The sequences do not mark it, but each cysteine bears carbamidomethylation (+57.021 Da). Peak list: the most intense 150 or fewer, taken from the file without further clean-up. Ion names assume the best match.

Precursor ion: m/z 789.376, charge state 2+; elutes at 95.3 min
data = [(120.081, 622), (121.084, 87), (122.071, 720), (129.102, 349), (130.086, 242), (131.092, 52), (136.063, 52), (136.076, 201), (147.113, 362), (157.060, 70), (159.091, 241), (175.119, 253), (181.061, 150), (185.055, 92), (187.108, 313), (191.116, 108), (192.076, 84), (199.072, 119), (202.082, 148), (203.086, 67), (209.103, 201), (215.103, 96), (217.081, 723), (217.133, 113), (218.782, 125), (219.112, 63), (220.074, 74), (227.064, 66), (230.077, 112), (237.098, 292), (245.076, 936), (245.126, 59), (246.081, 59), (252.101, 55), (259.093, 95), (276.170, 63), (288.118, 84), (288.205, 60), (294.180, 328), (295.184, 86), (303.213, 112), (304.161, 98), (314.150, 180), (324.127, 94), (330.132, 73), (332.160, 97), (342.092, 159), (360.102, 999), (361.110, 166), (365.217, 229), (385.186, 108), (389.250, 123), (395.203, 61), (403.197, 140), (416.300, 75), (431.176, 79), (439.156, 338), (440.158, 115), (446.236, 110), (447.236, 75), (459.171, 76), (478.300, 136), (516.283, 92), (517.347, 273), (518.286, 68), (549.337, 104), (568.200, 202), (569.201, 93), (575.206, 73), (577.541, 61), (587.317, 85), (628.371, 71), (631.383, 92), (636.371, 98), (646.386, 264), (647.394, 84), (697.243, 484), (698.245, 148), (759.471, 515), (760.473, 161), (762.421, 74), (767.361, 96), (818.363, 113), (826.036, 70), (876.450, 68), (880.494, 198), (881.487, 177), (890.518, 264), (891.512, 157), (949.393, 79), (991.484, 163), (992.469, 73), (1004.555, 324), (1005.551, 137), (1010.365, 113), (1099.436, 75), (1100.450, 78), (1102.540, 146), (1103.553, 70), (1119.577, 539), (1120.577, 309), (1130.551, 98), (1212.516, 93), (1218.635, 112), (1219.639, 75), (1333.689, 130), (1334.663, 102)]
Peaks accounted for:
147.11 → y1 +K
303.21 → y2 +R
416.30 → y3 +L
517.35 → y4 +T
646.39 → y5 +E
759.47 → y6 +L
890.52 → y7 +M
1004.56 → y8 +N
1119.58 → y9 +D
1333.69 → y11 +DV
245.08 → b2 +DE
360.10 → b3 +D
459.17 → b4 +V
129.10 → y1-H2O
130.09 → y1-NH3
628.37 → y5-H2O
227.06 → b2-H2O
342.09 → b3-H2O
217.08 → a2
431.18 → a4
246.08 → b2 isotope
647.39 → y5 isotope
760.47 → y6 isotope
1005.55 → y8 isotope
1120.58 → y9 isotope
Peptide candidates:
#1 DEDVDNMLETLRK (confidence 99%)
Bonds covered: 11 of 12
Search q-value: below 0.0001
Observed mass: 1576.737 Da

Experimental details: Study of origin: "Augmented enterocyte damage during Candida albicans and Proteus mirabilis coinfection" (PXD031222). The study's record names Candida albicans and Proteus mirabilis HI4320. The sample: strain: HI4320; medium: KBM cell culture medium; treatment: none (unconditioned medium); time: 5 h. Proteolytic enzyme: trypsin. Measured on Q Exactive HF.